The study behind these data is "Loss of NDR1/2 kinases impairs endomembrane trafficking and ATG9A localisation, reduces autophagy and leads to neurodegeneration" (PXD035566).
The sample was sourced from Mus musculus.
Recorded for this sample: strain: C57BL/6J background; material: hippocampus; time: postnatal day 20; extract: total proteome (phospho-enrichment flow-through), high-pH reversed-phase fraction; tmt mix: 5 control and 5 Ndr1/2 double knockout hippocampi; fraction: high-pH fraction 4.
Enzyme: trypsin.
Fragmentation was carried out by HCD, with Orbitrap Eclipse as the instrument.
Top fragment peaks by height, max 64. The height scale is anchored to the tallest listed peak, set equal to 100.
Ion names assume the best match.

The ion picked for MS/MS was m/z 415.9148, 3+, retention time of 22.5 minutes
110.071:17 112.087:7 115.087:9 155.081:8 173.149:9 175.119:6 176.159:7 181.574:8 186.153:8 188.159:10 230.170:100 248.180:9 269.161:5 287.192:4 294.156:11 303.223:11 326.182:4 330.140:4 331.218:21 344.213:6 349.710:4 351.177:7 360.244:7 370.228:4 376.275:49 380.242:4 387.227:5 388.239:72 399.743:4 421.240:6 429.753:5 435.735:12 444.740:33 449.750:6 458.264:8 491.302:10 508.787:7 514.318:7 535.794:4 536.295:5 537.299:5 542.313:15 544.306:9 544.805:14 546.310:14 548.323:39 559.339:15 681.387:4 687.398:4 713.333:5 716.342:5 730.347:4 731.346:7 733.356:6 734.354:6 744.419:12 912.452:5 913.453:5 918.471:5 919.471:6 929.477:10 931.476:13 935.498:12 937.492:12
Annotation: 376.275 y1 +K(tmt) | 491.302 y2 +D | 548.323 y3 +G | 429.753 y6++ +PGR | 458.264 y7++ +G | 331.218 b1 +(tmt)-T | 388.239 b2 +G | 542.313 b4 +PG | 349.710 b5++ +R | 435.735 b7++ +GD | 687.398 y4-NH3 | 744.419 y5-NH3 | 421.240 y6-NH3++ | 449.750 y7-NH3++ | 370.228 b2-H2O | 681.387 b5-NH3 | 303.223 a1 | 360.244 a2 | 514.318 a4 | 112.087 immonium R-NH3 | 230.170 cleaved tag
Potential peptides:
1. (tmt)-TGPGRGDK(tmt) (99%)
Mods: a TMT 6/10/11-plex tag on the N-terminus and a TMT 6/10/11-plex tag on K8 | Molecular formula: C47[13C]8H94N14[15N]2O16 | Calculated monoisotopic mass: 1244.7243 Da | Intensity explained: 53% | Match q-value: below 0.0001 | Protein match: Protein PRRC2A (Prrc2a, Q7TSC1) | Observed mass: 1244.723 Da